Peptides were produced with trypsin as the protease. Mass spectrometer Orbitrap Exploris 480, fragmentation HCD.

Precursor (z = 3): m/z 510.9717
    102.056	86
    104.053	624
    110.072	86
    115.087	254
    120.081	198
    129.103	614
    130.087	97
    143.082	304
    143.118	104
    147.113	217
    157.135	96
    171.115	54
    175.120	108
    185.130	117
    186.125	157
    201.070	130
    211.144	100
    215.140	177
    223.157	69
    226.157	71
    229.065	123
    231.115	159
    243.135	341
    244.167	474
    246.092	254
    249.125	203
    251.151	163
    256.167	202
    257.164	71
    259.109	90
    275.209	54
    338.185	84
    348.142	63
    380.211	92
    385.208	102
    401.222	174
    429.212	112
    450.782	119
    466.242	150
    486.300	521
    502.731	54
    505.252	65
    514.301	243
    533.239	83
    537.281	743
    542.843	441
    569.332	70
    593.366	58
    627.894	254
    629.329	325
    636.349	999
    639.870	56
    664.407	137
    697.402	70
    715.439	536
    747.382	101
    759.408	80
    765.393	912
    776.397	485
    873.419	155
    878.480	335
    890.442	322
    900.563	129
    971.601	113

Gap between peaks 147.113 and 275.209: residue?
Gap of 128.096 observed, consistent with residue mass 128.095 for lysine (K).

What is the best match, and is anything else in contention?
EFGLIAGKPETIKK
Estimated probability: 0.99

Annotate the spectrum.
y1 = 147.113, y2 = 275.209, y6 = 715.439, y8 = 900.563, y8 2+ = 450.782, y9 = 971.601, y9 2+ = 486.300, y10 2+ = 542.843, y12 2+ = 627.894, y1-H2O = 129.103, y1-NH3 = 130.087, b2-H2O = 259.109, b4-H2O = 429.212, a1 = 102.056, a2 = 249.125, int(AGK) = 257.164, int(PETIK) = 569.332, immonium F = 120.081
Further peaks fit a co-eluting peptide: MNFDGNVPK [z=2] - y2 = 244.167, b2 = 246.092, y5 = 514.301, y6 = 629.329, y7 = 776.397, y8 = 890.442